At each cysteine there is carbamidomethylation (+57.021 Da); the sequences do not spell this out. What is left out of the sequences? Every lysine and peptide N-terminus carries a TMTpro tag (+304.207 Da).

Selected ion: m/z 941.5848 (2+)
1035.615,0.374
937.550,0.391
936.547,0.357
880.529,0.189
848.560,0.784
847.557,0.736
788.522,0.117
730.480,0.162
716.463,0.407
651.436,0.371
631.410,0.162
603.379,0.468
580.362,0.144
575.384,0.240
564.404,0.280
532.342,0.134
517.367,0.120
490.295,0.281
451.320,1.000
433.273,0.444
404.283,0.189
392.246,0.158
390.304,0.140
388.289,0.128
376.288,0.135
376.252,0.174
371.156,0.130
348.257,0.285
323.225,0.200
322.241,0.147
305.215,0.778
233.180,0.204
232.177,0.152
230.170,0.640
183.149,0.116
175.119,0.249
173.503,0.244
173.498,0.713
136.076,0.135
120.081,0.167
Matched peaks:
136.076,imm(Y)
305.215,intact tag
433.273,b1
451.320,y1
490.295,b2
564.404,y2
575.384,a3
603.379,b3
651.436,y3
716.463,b4
847.557,y5
848.560,y5 M+1
936.547,b6
937.550,b6 M+1
1035.615,b7
Candidates, best first:
1) QGLLYGVPVSLK (99%)
Modified residues: only the fixed ones; Chemical formula: C76[13C]14H150N16[15N]4O22; Monoisotopic mass: 1881.1585 Da; Matched intensity: 58%; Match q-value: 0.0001; From protein: Fatty-acid amide hydrolase 1 (Faah, P97612); Protein's organism: Rattus norvegicus

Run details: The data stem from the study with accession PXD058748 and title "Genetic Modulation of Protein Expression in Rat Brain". The sample was obtained from Rattus norvegicus. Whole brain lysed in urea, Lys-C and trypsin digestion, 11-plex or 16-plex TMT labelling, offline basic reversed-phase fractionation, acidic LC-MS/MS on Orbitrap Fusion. The sample: material: whole brain. The proteins were cleaved with trypsin. Instrument: Orbitrap Fusion (fragmentation by HCD).